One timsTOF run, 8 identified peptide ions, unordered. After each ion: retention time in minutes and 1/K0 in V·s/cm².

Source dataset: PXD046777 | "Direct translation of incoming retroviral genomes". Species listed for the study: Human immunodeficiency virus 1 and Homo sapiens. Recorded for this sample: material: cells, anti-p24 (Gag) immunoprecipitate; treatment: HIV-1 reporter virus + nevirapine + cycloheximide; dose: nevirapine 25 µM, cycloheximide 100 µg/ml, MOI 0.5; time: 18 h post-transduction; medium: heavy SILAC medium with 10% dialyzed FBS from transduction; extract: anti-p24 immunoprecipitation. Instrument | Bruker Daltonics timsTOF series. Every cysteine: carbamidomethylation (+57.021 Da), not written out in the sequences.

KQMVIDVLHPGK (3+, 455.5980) RT 14.6 min; 1/K0 = 0.767
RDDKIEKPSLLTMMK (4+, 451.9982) RT 16.6 min; 1/K0 = 0.792
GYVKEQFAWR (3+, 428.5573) RT 15.0 min; 1/K0 = 0.743
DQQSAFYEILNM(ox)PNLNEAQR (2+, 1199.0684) RT 37.3 min; 1/K0 = 1.272
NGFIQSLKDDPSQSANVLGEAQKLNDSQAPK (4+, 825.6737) RT 25.5 min; 1/K0 = 1.054
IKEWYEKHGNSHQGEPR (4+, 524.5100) RT 4.6 min; 1/K0 = 0.826
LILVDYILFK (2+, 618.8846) RT 39.8 min; 1/K0 = 0.947
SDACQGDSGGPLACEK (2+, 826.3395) RT 7.8 min; 1/K0 = 1.016